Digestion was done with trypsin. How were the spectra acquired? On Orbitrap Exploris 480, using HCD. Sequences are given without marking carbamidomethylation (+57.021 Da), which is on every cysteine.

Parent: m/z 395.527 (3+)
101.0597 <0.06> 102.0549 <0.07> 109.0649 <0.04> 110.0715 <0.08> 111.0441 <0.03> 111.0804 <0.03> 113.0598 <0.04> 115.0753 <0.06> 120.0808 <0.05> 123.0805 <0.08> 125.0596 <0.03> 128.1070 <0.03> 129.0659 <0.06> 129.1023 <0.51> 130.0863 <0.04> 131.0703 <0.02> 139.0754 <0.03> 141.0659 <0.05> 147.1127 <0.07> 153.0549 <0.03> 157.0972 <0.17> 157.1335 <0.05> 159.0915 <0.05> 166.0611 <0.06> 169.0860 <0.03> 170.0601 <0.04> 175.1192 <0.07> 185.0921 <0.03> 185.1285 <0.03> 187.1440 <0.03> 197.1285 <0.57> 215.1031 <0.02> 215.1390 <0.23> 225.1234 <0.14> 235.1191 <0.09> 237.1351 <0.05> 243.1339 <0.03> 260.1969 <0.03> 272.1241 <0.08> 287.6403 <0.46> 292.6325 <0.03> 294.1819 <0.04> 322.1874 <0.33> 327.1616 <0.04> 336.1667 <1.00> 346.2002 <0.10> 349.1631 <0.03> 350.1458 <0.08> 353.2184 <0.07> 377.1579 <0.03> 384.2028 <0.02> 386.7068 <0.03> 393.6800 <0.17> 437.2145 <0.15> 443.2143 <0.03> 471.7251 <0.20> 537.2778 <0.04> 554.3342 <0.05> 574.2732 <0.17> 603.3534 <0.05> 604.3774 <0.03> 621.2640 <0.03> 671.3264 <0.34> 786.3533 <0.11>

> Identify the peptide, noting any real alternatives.
ELGVDPHDFR
How sure: 0.99

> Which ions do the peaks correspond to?
y5++ 336.1667 | int GV-CO 129.1023 | y4++ 287.6403 | y5 671.3264 | y2 322.1874 | a2 215.1390 | y8++ 471.7251 | y6++ 393.6800 | y4 574.2732 | int GV 157.0972 | y3 437.2145 | b2-H2O 225.1234 | y6 786.3533 | int PH 235.1191 | int GVD 272.1241 | int DPH 350.1458 | imm. H 110.0715 | a1 102.0549 | y1 175.1192 | imm. F 120.0808 | y5-H2O++ 327.1616 | y7++ 443.2143 | b2 243.1339 | int VD 215.1031

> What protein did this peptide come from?
Coenzyme F420 biosynthesis-associated protein (C0Q91_18135, A0AB37XFY7, Streptomyces albidoflavus), residues 168 to 177; it is shared, with other genes numbering 2.

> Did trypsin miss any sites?
None.

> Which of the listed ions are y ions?
y1, y2, y3, y4, y5, y6, y7 and y8.